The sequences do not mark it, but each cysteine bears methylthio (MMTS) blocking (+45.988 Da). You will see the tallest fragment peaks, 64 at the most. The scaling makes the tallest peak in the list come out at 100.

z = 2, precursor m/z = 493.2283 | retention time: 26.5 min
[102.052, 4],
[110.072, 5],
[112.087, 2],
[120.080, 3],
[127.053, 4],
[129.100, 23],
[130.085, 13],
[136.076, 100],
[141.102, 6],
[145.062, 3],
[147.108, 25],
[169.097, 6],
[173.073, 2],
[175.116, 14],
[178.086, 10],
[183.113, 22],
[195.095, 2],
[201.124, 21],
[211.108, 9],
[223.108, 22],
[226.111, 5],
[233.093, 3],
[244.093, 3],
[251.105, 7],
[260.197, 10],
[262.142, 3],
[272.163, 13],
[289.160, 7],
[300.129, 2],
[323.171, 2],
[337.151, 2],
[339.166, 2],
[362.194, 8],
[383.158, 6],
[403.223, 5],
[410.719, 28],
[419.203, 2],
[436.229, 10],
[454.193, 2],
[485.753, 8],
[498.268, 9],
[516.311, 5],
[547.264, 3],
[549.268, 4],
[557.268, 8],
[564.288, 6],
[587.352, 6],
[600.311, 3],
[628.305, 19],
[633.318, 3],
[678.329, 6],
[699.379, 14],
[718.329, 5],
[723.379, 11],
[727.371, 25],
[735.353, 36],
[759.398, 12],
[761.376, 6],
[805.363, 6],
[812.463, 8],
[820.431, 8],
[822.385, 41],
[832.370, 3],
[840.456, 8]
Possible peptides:
1) YSGNQFNR (confidence 0.99)
Monoisotopic mass: 984.4413 Da
Error: +0.7 ppm
Share of listed intensity explained: 41%
Backbone bonds with an ion: 7 of 7
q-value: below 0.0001
From protein: Ribonuclease homolog (P30374)
Precursor neutral mass: 984.442 Da
Order not fixed by the main ion series: none
What each peak is:
[102.052, 4] "?",
[110.072, 5] "?",
[112.087, 2] "Imm-R-NH3",
[120.080, 3] "Imm-F",
[127.053, 4] "?",
[129.100, 23] "?",
[130.085, 13] "?",
[136.076, 100] "Imm-Y",
[141.102, 6] "?",
[145.062, 3] "internal-SG",
[147.108, 25] "?",
[169.097, 6] "?",
[173.073, 2] "?",
[175.116, 14] "y1",
[178.086, 10] "?",
[183.113, 22] "?",
[195.095, 2] "?",
[201.124, 21] "?",
[211.108, 9] "?",
[223.108, 22] "a2",
[226.111, 5] "?",
[233.093, 3] "b2-H2O",
[244.093, 3] "?",
[251.105, 7] "b2",
[260.197, 10] "?",
[262.142, 3] "?",
[272.163, 13] "?",
[289.160, 7] "y2",
[300.129, 2] "internal-GNQ",
[323.171, 2] "?",
[337.151, 2] "?",
[339.166, 2] "?",
[362.194, 8] "?",
[383.158, 6] "?",
[403.223, 5] "?",
[410.719, 28] "?",
[419.203, 2] "y3-NH3",
[436.229, 10] "y3",
[454.193, 2] "?",
[485.753, 8] "?",
[498.268, 9] "?",
[516.311, 5] "?",
[547.264, 3] "y4-NH3",
[549.268, 4] "?",
[557.268, 8] "?",
[564.288, 6] "y4",
[587.352, 6] "?",
[600.311, 3] "?",
[628.305, 19] "?",
[633.318, 3] "?",
[678.329, 6] "y5",
[699.379, 14] "?",
[718.329, 5] "y6-NH3",
[723.379, 11] "?",
[727.371, 25] "?",
[735.353, 36] "y6",
[759.398, 12] "?",
[761.376, 6] "?",
[805.363, 6] "y7-NH3",
[812.463, 8] "?",
[820.431, 8] "?",
[822.385, 41] "y7",
[832.370, 3] "?",
[840.456, 8] "?"

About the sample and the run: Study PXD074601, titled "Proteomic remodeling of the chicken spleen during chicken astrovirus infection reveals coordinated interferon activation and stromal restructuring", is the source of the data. Organism(s): Gallus gallus. The sample: strain: specific-pathogen-free White Leghorn; material: spleen; time: 4 days post-infection. Proteins were proteolysed with trypsin. Acquisition was done on Q Exactive.